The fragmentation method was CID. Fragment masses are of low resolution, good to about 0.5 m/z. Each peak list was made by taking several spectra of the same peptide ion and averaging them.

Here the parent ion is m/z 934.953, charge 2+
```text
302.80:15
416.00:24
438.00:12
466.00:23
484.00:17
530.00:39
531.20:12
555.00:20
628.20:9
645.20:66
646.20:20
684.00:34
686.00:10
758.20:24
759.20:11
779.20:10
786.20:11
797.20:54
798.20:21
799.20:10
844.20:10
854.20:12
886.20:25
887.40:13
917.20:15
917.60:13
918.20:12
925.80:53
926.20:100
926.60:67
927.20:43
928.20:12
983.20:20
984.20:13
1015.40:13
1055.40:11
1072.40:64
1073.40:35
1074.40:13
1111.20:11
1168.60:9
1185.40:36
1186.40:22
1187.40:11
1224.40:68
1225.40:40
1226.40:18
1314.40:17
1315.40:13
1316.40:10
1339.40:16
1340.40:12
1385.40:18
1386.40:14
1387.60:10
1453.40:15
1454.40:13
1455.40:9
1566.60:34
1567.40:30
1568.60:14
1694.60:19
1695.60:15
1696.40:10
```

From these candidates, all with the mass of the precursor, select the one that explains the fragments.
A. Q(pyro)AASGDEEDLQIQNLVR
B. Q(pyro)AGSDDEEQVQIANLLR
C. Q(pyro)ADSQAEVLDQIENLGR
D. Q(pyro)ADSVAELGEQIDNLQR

Pick D, Q(pyro)ADSVAELGEQIDNLQR. How many b and y ions does each candidate match? 4 for A, 4 for B, 5 for C and 25 for D.

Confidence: firm, 99%
Explained peaks: p-H2O 2+ (926.20); b12 (1224.40); p-NH3 2+ (926.60); y5 (645.20); y9 (1072.40); b8 (797.20); b12 isotope (1225.40); y4 (530.00); y10 (1185.40); y9 isotope (1073.40); b15 (1566.60); b7 (684.00); b15 isotope (1567.40); y7 (886.20); y6 (758.20); y3 (416.00); b5-H2O (466.00); y10 isotope (1186.40); b8 isotope (798.20); y5 isotope (646.20); b10 (983.20); b6 (555.00); b16 (1694.60); y12 (1385.40); y11 (1314.40); b5 (484.00); b13 (1339.40); b16 isotope (1695.60); b14 (1453.40); y12 isotope (1386.40); y11 isotope (1315.40); b14 isotope (1454.40); y8 (1015.40); b10 isotope (984.20); b9 (854.20); b13 isotope (1340.40); y6 isotope (759.20); b11 (1111.20); y14 2+ (786.20); b8-H2O (779.20); y15 2+ (844.20); y5-NH3 (628.20)